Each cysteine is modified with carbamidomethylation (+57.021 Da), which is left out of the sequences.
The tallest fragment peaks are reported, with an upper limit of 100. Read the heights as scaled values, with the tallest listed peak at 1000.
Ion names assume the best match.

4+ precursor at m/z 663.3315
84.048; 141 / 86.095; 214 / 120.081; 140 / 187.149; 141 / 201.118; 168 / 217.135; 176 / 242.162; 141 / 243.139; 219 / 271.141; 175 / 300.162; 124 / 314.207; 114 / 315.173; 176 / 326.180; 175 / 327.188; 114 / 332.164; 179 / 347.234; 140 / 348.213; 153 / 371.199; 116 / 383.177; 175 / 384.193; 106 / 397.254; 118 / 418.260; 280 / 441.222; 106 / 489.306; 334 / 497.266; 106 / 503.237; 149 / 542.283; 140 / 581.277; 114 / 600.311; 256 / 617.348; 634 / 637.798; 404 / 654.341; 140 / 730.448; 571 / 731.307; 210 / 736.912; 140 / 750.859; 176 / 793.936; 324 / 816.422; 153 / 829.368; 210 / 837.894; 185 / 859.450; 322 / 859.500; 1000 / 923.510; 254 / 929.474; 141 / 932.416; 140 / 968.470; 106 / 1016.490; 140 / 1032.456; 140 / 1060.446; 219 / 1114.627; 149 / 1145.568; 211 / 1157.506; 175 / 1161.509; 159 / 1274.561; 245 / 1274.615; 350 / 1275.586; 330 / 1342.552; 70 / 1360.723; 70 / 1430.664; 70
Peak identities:
imm. L/I	86.10
imm. F	120.08
internal-QAA	271.14
internal-PFS	332.16
y3	347.23
y4	418.26
y5	489.31
b11++	637.80
y7	730.45
b13-H2O++	750.86
b15-H2O++	837.89
y8	859.50
b8	929.47
b9	1016.49
y11-H2O	1114.63
y21-NH3++	1145.57
b11	1274.56
Candidate: LTESINRDSEEPFSSVEIQAALSK
Assignment confidence: probable
PTMs: none
Elemental formula: C113H184N30O43
Monoisotopic mass: 2649.3134 Da
Bonds covered: 8 of 23
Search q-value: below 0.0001
Protein: DNA replication licensing factor MCM3 (MCM3, P25205)
Residues: 768-791
Taxon: Homo sapiens
Precursor neutral mass: 2649.297 Da
Residues the ladder does not order: L1-D8, P12-V16, I18-Q19, L22-K24

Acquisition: Derived from Homo sapiens. iPSC (585A1) protein digest analysed without prefractionation on a 2-m monolithic silica C18 capillary column, TripleTOF 5600; searched with ProteinPilot, X!Tandem and Comet against UniProt/Swiss-Prot human, 1% FDR. Sample details: strain: 585A1 induced pluripotent stem cell line; material: cells. Enzyme: trypsin. The mass spectrometer used for acquisition was TripleTOF 5600.